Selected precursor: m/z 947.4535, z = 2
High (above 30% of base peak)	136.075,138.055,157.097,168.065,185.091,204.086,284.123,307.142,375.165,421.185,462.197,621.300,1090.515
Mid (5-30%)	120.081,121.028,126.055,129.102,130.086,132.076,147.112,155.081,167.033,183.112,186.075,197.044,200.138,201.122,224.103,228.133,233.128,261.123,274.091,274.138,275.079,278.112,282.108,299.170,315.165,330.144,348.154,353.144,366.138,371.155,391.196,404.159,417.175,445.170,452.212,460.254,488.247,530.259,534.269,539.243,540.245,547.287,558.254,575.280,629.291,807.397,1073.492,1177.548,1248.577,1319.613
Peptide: SPYNLAASPGESVSINC[Carbamidomethyl]K (very high, 99%)
Elemental formula: C80H128N22O29S; Calculated mass: 1892.8938 Da; Share of listed intensity explained: 70%; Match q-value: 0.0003; Observed mass: 1892.892 Da; Specificity: one end was not made by the enzyme; Order not fixed by the main ion series: S1-P2, P9-E11, S12-V13
Assignments:
y1-H2O	129.102
y1-NH3	130.086
immonium Y	136.075
y1	147.112
int(PG)	155.081
a2	157.097
int(SI-H2O)	183.112
b2	185.091
int(NL-CO)	200.138
int(SI)	201.122
int(NL)	228.133
int(PY-CO)	233.128
int(PY)	261.123
int(SVS)	274.138
int(NC[Carbamidomethyl])	275.079
int(YN)	278.112
int(PGE)	284.123
int(NLA)	299.170
y2	307.142
int(SIN)	315.165
b3-H2O	330.144
b3	348.154
int(SPGE)	371.155
int(PYN)	375.165
int(YNL)	391.196
y3-NH3	404.159
y3	421.185
b4-NH3	445.170
b4	462.197
int(PYNL)	488.247
y4	534.269
a5	547.287
b5-NH3	558.254
b5	575.280
y5	621.300
b6-NH3	629.291
y7	807.397
y10-NH3	1073.492
y10	1090.515
y11	1177.548
y12	1248.577
y13	1319.613

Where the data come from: The sample was obtained from Rattus norvegicus. The sample: method: nanoLC-MS/MS, data-dependent acquisition, label-free. Protein cleavage by trypsin.